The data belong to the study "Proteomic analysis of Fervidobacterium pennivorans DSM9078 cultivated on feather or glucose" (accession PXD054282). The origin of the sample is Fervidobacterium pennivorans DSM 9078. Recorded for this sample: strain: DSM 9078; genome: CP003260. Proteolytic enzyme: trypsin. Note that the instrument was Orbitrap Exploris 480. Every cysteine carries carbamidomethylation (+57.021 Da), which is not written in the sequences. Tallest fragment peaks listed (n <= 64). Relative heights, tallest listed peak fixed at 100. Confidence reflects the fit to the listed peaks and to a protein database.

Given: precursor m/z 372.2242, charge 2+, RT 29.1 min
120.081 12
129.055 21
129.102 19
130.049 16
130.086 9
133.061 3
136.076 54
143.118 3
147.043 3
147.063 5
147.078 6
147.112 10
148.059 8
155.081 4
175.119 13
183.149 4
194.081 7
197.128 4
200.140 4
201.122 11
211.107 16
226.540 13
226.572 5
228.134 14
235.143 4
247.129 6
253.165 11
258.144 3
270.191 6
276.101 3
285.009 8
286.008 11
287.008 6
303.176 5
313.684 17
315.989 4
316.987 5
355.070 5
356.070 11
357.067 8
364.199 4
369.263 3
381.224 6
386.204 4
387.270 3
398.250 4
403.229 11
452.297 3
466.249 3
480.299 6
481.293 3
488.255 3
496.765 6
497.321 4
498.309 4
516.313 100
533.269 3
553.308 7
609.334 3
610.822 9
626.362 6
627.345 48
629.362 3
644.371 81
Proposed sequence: VAGELVR
Confidence in the match: fair, 65%
Neutral mass: 742.434 Da
Peaks accounted for:
mz,ion
516.31,y_4
644.37,y_6
627.35,y_6-NH3
313.68,y_6-H2O²⁺
228.13,b_3
175.12,y_1
626.36,y_6-H2O
200.14,a_3
387.27,y_3
143.12,a_2
369.26,y_3-H2O